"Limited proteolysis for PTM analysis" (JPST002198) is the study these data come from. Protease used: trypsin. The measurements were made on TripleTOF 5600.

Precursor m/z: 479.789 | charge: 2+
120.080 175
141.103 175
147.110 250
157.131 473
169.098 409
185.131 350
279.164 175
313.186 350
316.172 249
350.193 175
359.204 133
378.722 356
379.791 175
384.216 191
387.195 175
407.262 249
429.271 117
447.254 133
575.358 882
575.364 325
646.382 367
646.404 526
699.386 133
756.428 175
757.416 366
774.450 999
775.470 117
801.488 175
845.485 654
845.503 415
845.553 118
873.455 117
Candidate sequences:
#1 IAQAPAFLK | firm, 99%
Mods: none | Bonds covered: 7 of 8 | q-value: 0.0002 | Source protein: Septum site-determining protein MinC (minC, Q8XDN0) | Organism: Escherichia coli | Precursor neutral mass: 957.563 Da
Labelled peaks:
120.080 Imm-F
141.103 internal AP-CO
147.110 y1
157.131 a2
169.098 internal AP
185.131 b2
313.186 b3
407.262 y3
575.358 y5
646.382 y6
699.386 b7
757.416 y7-NH3
774.450 y7
845.485 y8